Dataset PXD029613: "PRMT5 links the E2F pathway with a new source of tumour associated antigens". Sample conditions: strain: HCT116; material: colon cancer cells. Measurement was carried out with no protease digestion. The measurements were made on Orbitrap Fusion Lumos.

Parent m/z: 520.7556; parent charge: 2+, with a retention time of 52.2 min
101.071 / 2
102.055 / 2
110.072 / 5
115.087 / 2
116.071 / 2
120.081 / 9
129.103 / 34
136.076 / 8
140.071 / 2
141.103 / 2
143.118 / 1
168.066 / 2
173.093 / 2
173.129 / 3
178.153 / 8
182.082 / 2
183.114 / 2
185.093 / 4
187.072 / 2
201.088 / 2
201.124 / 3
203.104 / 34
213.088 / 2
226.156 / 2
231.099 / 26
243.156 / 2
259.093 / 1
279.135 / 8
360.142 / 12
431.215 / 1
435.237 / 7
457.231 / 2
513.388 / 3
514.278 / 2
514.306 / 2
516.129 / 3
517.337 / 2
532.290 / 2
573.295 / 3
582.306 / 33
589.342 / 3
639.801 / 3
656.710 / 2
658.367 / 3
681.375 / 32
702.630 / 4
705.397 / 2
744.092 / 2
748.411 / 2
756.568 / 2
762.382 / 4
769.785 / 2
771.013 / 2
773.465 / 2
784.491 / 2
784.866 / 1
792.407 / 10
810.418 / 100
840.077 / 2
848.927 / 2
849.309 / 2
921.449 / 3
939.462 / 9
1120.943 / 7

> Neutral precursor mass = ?
Applying (m/z − 1.00728) × 2 yields 1039.497 Da.

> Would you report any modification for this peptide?
No.

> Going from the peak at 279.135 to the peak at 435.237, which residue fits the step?
Between the peaks lies a gap of 156.102, matching arginine (R), for which the residue mass is 156.101.

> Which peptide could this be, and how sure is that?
{"TEEVFRPY": 0.99}

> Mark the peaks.
182.082	y1 +Y
279.135	y2 +P
435.237	y3 +R
582.306	y4 +F
681.375	y5 +V
810.418	y6 +E
939.462	y7 +E
231.099	b2 +TE
360.142	b3 +E
762.382	b6 +VFR
792.407	y6-H2O
921.449	y7-H2O
213.088	b2-H2O
203.104	a2
259.093	int(EE)
532.290	int(EVFR)
102.055	imm E
120.081	imm F
136.076	imm Y

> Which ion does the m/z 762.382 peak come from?
The ion observed at m/z 762.382 is b6. It represents the first 6 residues (TEEVFR), charge 1+.